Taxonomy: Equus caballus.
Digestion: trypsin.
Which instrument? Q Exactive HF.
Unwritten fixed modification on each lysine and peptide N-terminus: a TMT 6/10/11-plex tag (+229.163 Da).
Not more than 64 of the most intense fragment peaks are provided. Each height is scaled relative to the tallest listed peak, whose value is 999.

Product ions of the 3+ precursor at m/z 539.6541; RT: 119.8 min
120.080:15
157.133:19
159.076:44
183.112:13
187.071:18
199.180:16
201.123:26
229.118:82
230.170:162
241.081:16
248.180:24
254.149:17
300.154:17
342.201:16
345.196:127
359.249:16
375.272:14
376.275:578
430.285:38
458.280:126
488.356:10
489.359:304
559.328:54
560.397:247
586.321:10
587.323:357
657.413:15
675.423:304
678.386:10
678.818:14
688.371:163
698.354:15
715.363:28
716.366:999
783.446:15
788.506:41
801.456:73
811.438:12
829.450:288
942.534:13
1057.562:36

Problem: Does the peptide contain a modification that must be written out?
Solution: Modifications to report: none.

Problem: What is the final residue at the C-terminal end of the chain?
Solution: K, that is, lysine.

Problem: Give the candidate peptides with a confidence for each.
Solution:
1. DIEEIIDALK [0.99]

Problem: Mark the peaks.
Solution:
int(DA-CO) 159.08
int(DA) 187.07
int(ID-CO) 201.12
int(ID) 229.12
tag ion 230.17
int(IDA) 300.15
int(IID) 342.20
b1+ 345.20
y1-NH3+ 359.25
y1+ 376.28
a2+ 430.29
b2+ 458.28
y2+ 489.36
a3+ 559.33
y3+ 560.40
b3+ 587.32
y4-H2O+ 657.41
y4+ 675.42
a4+ 688.37
b4-H2O+ 698.35
b4+ 716.37
y5+ 788.51
a5+ 801.46
b5-H2O+ 811.44
b5+ 829.45
b6+ 942.53
b7+ 1057.56

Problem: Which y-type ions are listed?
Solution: y1, y2, y3, y4 and y5.